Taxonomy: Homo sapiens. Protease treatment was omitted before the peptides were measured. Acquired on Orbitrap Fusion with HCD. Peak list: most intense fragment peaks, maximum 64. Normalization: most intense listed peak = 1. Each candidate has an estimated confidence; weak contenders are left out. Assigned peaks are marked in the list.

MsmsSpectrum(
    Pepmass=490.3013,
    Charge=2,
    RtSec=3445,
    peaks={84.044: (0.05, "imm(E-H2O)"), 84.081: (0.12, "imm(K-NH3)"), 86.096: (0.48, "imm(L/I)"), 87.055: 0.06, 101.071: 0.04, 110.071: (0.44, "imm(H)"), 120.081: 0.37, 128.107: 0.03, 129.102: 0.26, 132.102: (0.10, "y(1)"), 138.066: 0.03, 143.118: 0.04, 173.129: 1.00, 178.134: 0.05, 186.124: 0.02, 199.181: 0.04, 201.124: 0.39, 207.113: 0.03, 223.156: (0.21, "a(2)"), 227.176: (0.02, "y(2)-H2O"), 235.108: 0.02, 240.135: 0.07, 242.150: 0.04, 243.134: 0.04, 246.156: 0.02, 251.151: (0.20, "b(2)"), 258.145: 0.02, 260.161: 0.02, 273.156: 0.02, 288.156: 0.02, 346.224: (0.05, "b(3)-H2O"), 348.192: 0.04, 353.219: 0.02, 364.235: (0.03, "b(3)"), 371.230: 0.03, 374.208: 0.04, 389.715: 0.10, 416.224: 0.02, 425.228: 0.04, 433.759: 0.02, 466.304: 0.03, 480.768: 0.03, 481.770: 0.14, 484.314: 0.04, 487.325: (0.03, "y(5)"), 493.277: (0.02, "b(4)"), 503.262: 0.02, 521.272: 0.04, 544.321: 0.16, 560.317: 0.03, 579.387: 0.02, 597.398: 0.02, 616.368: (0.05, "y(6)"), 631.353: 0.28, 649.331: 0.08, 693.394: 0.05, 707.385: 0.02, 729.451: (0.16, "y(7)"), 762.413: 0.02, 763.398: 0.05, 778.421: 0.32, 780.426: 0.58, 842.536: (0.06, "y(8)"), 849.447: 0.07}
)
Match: HIIEGKGLI
Conf.: possible, 55%
Competing matches: HLIEKLGGL, unlikely, 20%; HLLELNKL, unlikely, 15%
The fragments do not clearly separate these candidates.
Observed mass: 978.588 Da